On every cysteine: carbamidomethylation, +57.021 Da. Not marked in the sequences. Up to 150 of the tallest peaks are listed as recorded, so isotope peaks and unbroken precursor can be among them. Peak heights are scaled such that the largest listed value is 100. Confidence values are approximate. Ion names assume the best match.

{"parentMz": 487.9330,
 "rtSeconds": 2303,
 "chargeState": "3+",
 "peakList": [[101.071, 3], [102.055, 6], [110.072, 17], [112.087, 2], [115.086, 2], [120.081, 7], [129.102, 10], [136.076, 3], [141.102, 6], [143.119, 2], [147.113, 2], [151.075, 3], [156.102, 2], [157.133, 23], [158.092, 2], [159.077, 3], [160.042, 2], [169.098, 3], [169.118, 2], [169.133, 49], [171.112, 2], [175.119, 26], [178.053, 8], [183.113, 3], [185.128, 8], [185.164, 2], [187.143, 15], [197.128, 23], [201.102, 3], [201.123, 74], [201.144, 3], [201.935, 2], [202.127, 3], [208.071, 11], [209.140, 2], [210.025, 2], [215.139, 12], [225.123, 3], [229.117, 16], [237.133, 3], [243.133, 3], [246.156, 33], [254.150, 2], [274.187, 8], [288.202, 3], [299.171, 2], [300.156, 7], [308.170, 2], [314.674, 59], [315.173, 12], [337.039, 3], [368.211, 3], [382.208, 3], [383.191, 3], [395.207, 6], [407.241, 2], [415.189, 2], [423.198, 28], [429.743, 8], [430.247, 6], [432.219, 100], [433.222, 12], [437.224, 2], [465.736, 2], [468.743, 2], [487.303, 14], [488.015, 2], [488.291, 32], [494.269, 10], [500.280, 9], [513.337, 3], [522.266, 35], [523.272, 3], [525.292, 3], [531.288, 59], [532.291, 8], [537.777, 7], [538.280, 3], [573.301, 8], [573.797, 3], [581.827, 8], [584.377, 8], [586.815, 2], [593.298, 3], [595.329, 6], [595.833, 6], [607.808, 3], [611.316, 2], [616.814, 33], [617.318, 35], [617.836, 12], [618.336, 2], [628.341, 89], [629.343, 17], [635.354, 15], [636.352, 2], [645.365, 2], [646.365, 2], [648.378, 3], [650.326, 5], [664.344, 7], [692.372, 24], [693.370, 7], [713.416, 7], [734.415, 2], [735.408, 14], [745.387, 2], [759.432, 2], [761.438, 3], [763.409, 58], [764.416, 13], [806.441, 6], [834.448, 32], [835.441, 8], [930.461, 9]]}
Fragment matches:
y4+ 432.219
y6+ 628.341
y5+ 531.288
y6++ 314.674
b8+ 763.409
int. PV-CO 169.133
b5+ 522.266
y2+ 246.156
b9+ 834.448
b4+ 423.198
y1+ 175.119
b7+ 692.372
int. PV 197.128
Imm-H 110.072
y6+ 13C 629.343
b6+ 635.354
b8+ 13C 764.416
y4+ 13C 433.222
y6++ 13C 315.173
a5+ 494.269
y5+ 13C 532.291
b7+ 13C 693.370
a4+ 395.207
int. AP-CO 141.102
Imm-E 102.055
int. HV 237.133
b5+ 13C 523.272
int. PVGE 383.191
int. AP 169.098
b8++ 382.208
y6-NH3+ 611.316
y1-NH3+ 158.092
y4-NH3+ 415.189
int. GLH 308.170
y13++ 645.365
int. GL 171.112
int. GLHV 407.241
b6+ 13C 636.352
Imm-R-NH3 112.087
int. HV-CO 209.140
int. PVG 254.150
int. GL-CO 143.119
Peptide candidates:
  DGLHVLGAAPVGEAR, 99%
Calculated mass: 1460.7736 Da
Precursor mass error: +2.5 ppm
Matched intensity: 59%
Cleavages seen: 11 of 14
Stretches of unproven order: D1-G2, L3-H4, G12-E13

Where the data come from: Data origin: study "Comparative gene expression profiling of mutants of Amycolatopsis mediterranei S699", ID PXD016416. Organism of origin: Amycolatopsis mediterranei S699. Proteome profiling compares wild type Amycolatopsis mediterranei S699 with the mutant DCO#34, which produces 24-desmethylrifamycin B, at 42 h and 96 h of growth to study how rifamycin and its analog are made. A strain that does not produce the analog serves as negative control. The sample: material: cells. Peptides were generated by digestion with trypsin. Note that the instrument was Q Exactive.